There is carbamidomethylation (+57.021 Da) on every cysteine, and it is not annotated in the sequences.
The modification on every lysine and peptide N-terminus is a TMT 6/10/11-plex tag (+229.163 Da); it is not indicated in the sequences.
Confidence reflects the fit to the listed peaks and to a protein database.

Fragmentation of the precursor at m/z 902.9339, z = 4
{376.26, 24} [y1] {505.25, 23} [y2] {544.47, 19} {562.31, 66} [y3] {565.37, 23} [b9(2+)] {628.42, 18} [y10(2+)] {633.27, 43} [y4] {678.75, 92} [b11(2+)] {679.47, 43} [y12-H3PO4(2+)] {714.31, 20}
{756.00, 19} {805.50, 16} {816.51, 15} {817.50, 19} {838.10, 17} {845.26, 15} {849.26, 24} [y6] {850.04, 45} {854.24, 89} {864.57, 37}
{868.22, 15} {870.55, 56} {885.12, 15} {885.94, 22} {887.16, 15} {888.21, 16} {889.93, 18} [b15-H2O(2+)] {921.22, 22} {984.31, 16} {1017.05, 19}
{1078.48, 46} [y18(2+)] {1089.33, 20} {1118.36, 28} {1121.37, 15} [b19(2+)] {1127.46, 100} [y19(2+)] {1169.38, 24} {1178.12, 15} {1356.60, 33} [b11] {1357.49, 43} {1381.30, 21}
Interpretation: VEGSPTEEANLPTELQDNSLS[+79.9663]PAASEAGEK
Confidence: 75%
Could also be: none
Observed mass: 3607.706 Da

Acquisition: The biological source of the sample is Homo sapiens. Sample conditions: strain: HEK293T; material: cells; extract: phosphopeptide enrichment (Fe-NTA); fraction: 4. Digestion of the proteins employed trypsin. MS instrument: Orbitrap Fusion Lumos | fragmentation: CID. Low-resolution MS/MS; allow 0.5 m/z on fragment masses.